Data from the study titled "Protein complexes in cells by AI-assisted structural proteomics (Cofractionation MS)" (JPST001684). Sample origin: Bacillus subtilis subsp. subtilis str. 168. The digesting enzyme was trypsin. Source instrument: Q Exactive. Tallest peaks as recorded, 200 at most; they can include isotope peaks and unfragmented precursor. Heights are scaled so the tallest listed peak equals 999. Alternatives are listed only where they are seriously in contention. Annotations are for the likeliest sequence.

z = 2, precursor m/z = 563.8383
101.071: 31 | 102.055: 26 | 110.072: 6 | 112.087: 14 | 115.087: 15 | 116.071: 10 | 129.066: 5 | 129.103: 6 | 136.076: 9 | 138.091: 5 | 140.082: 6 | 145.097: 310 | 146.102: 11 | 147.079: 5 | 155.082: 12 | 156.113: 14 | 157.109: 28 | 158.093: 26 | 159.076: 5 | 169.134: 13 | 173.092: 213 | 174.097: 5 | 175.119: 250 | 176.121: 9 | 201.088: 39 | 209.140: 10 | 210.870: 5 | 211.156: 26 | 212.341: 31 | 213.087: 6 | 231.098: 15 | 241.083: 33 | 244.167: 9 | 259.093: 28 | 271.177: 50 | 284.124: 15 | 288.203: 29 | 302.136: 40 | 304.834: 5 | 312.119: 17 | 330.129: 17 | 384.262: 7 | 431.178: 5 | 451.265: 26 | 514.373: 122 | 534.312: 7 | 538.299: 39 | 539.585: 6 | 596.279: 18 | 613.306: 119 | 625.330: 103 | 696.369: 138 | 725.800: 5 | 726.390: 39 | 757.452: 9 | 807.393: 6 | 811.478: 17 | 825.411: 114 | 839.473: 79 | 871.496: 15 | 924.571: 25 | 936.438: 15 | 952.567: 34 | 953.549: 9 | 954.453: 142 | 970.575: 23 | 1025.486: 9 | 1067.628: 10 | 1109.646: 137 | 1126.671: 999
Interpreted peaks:
* 175.119 = y1 +R
* 288.203 = y2 +I
* 514.373 = y4 +LI
* 757.452 = y6 +QD
* 871.496 = y7 +N
* 970.575 = y8 +V
* 613.306 = b5
* 726.390 = b6 +L
* 839.473 = b7 +I
* 952.567 = b8 +I
* 157.109 = y1-H2O
* 158.093 = y1-NH3
* 271.177 = y2-NH3
* 384.262 = y3-NH3
* 953.549 = y8-NH3
* 596.279 = b5-NH3
* 811.478 = a7
* 1126.671 = prec
* 101.071 = imm Q
* 112.087 = imm R-NH3
* 176.121 = y1 13C
Interpretation: RVNQDLIIR (prob. 0.99)
PTMs: none; Molecular formula: C48H87N17O14; Error: +0.2 ppm; Backbone bonds with an ion: 7 of 8; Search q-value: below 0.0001; Protein match: L-asparaginase 1 (ansA, P26900); Residues: 281-289; Measured neutral mass: 1125.662 Da; Residues whose order the peaks leave open: Q4-D5